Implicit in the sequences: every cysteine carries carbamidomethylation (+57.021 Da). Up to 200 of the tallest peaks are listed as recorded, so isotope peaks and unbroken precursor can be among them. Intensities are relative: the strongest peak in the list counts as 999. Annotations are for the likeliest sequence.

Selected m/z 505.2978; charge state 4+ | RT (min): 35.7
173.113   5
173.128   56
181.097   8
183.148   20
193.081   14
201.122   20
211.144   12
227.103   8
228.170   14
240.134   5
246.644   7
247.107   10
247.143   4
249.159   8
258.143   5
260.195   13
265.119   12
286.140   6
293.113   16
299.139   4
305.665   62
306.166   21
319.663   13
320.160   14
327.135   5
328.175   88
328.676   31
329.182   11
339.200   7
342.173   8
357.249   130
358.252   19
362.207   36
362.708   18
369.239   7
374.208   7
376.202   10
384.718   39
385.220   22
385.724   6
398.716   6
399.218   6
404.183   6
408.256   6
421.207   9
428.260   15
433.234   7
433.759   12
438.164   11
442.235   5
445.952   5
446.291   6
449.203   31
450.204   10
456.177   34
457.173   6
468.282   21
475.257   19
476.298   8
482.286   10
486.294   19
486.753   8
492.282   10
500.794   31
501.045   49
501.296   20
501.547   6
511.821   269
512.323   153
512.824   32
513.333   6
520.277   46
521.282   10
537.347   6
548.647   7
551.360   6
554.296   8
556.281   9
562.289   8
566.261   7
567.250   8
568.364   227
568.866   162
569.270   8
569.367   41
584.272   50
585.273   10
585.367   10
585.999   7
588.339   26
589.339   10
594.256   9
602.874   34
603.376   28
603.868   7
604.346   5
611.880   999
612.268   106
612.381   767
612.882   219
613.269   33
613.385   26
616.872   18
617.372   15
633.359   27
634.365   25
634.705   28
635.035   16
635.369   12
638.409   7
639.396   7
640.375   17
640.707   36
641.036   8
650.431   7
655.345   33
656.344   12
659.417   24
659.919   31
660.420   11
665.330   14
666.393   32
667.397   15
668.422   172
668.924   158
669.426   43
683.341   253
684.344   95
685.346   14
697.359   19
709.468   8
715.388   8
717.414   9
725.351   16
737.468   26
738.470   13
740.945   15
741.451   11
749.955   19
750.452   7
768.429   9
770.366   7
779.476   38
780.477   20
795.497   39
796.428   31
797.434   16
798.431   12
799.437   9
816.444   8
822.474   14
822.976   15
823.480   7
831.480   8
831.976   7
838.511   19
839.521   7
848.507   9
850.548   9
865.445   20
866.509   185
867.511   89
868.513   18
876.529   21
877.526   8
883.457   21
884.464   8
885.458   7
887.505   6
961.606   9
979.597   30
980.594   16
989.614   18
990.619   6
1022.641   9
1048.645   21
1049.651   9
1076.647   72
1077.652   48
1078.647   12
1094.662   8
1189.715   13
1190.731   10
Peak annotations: 173.128 internal-LS-CO; 201.122 internal-LS; 211.144 b2-NH3; 227.103 internal-EP; 228.170 b2; 240.134 internal-KE-H2O; 258.143 internal-KE; 260.195 y2; 265.119 internal-EY-CO; 293.113 internal-EY; 299.139 internal-YY-CO; 327.135 internal-YY; 339.200 b3-H2O; 342.173 b5++; 357.249 y3; 358.252 y3 M+1; 398.716 b6++; 399.218 b6++ M+1; 408.256 y11+++; 421.207 internal-KEY; 428.260 internal-SLAR; 438.164 internal-EYY-H2O; 442.235 b7++; 445.952 y12+++; 456.177 internal-EYY; 468.282 y4-H2O; 476.298 y8++; 486.294 y4; 492.282 a4; 500.794 precursor-H2O++++; 501.045 precursor-NH3++++; 501.296 precursor-NH3++++ M+1; 501.547 precursor-NH3++++ M+2; 511.821 y9++; 512.323 y9++ M+1; 512.824 y9++ M+2; 520.277 b4; 521.282 b4 M+1; 568.364 y10++; 568.866 y10++ M+1; 569.367 y10++ M+2; 584.272 internal-KEYY; 585.273 internal-KEYY M+1; 585.367 y5; 602.874 y11-H2O++; 603.376 y11-H2O++ M+1; 611.880 y11++; 612.381 y11++ M+1; 612.882 y11++ M+2; 613.385 y11++ M+3; 640.375 y16+++; 640.707 y16+++ M+1; 641.036 y16+++ M+2; 655.345 a5; 656.344 a5 M+1; 659.417 y12-H2O++; 659.919 y12-H2O++ M+1; 660.420 y12-H2O++ M+2; 665.330 b5-H2O; 668.422 y12++; 668.924 y12++ M+1; 669.426 y12++ M+2; 683.341 b5; 684.344 b5 M+1; 685.346 b5 M+2; 717.414 b12++; 740.945 y13-H2O++; 741.451 y13-H2O++ M+1; 749.955 y13++; 750.452 y13++ M+1; 768.429 a6; 795.497 y7; 796.428 b6; 797.434 b6 M+1; 798.431 b6 M+2; 799.437 b6 M+3; 865.445 b7-H2O; 883.457 b7; 884.464 b7 M+1; 1022.641 y9
Hits:
1. VKEYYLSLARPLVEPLK (0.99)
Formula: C96H156N22O25
Theoretical neutral mass: 2017.1612 Da
Precursor mass error: +0.4 ppm
Backbone bonds with an ion: 13 of 16
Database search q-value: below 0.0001
Protein: HTH tetR-type domain-containing protein (FEAC_06710, A0A0D8FYN1)
Organism: Ferrimicrobium acidiphilum
Observed mass: 2017.162 Da
Order not shown by the fragments: E3-Y4, P11-L12, L16-K17

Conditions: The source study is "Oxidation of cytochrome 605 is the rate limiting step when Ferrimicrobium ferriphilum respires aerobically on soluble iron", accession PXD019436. The sample was sourced from Ferrimicrobium acidiphilum DSM 19497. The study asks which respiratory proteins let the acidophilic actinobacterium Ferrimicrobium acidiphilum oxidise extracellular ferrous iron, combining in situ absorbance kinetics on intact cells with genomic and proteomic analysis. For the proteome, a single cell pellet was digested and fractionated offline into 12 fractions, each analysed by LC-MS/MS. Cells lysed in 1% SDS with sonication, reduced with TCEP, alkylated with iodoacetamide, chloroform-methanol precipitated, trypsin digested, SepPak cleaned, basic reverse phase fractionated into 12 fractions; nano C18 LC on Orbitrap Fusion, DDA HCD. Enzyme: trypsin. The instrument was Orbitrap Fusion, and the fragmentation method was HCD.